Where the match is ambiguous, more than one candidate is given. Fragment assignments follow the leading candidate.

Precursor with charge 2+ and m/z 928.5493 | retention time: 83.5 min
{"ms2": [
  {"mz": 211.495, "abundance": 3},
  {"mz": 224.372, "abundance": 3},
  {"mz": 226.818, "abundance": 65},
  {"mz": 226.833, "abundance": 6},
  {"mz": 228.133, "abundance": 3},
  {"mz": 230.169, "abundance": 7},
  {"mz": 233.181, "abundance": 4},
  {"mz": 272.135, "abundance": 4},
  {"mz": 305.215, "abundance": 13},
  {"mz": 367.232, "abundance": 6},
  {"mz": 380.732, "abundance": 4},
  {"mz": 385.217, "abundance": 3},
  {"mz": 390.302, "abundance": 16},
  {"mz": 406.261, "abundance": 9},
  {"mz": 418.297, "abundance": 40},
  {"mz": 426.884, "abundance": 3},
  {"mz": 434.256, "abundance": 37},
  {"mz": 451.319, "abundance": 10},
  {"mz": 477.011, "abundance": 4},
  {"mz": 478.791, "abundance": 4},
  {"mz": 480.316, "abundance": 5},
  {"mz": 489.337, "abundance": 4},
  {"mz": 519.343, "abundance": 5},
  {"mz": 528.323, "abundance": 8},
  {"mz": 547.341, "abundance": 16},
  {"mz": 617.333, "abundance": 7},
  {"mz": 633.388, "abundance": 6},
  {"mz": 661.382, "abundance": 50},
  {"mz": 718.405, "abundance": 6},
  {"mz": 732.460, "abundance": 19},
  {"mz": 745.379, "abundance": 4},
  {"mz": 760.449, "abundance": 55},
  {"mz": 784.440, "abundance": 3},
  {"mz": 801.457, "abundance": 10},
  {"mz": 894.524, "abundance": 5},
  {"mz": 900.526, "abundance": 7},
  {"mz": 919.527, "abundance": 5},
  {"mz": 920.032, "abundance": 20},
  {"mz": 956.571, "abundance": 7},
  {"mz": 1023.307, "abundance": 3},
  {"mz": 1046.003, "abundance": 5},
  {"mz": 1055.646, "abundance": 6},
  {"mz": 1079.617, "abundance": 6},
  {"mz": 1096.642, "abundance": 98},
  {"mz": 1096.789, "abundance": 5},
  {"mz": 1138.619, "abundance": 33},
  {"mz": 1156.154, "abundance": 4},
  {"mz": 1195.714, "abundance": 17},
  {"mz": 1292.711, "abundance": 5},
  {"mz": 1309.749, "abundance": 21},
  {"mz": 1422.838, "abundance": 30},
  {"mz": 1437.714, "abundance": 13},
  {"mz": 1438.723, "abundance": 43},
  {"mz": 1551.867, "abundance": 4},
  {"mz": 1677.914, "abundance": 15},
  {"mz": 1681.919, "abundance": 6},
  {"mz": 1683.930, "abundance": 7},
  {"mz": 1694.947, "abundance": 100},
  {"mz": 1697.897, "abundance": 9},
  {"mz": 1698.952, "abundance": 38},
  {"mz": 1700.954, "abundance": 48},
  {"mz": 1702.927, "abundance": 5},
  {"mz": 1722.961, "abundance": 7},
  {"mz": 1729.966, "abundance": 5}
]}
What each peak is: 617.333: y(5) | 801.457: y(7) +AL | 900.526: y(8) +V | 1096.642: y(10) +PV | 1195.714: y(11) +V | 1309.749: y(12) +N | 1422.838: y(13) +L | 434.256: b(1) +[+304.2071]-E | 547.341: b(2) +L | 661.382: b(3) +N | 760.449: b(4) +V | 956.571: b(6) +PV | 1055.646: b(7) +V | 272.135: y(2)-NH3 | 385.217: y(3)-NH3 | 784.440: y(7)-NH3 | 1079.617: y(10)-NH3 | 1292.711: y(12)-NH3 | 406.261: a(1) | 519.343: a(2) | 633.388: a(3) | 732.460: a(4) | 920.032: precursor-NH3++ | 228.133: internal LN | 367.232: internal PVVA | 480.316: internal PVVAL | 305.215: tag ion
Possible sequences: {"[+304.2071]-ELNVPVVALSQLNR": "99%"}
Chemical formula: C76[13C]7H143N21[15N]2O24
Precursor error: -0.6 ppm
Intensity explained: 46%
Bonds covered: 7 of 13
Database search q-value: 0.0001
Order not shown by the fragments: P5-V6, A8-L9, S10-R14

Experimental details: Proteins were proteolysed with trypsin. The peptides were measured on Orbitrap Fusion Lumos.